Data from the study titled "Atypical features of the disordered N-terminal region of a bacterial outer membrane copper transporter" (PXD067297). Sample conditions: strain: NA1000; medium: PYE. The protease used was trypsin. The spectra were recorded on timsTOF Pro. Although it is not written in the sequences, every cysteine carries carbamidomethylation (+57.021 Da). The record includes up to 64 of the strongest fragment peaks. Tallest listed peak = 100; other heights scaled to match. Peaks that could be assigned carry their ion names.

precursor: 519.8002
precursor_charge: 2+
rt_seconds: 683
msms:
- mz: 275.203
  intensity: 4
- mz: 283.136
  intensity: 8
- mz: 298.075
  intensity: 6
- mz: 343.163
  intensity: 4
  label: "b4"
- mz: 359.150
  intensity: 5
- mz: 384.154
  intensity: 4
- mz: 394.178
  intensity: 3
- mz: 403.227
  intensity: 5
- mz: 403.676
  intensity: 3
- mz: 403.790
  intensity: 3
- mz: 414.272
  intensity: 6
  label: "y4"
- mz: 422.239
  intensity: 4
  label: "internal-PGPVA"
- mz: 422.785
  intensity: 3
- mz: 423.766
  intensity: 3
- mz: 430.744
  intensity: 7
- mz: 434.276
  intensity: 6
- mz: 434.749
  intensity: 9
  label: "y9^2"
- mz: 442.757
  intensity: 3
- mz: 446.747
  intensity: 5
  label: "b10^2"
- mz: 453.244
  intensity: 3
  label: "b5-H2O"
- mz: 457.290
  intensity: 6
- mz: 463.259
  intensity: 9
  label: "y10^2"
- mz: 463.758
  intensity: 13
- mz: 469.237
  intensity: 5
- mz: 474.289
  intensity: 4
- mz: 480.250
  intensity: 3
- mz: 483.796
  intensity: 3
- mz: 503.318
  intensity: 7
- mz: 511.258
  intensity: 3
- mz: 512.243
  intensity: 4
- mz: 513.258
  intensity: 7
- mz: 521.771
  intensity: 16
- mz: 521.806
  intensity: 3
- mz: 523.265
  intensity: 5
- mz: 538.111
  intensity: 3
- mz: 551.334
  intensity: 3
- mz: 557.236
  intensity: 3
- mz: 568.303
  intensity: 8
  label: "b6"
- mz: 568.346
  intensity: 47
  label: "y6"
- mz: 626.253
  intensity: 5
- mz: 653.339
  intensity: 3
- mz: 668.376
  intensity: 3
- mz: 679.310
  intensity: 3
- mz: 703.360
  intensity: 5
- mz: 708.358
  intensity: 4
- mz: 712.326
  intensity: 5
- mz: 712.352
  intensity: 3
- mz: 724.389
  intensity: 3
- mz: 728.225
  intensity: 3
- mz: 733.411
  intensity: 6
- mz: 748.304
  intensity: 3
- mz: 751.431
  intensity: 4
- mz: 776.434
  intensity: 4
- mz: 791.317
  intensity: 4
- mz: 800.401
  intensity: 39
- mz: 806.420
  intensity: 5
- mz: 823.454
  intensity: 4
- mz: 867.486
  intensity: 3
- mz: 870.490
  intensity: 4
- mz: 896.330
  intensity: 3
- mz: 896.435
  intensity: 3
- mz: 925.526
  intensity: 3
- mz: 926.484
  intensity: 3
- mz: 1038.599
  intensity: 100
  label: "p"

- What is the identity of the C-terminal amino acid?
  K = lysine.

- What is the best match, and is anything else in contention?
  LGDGKPGPVAK
Match confidence: 0.99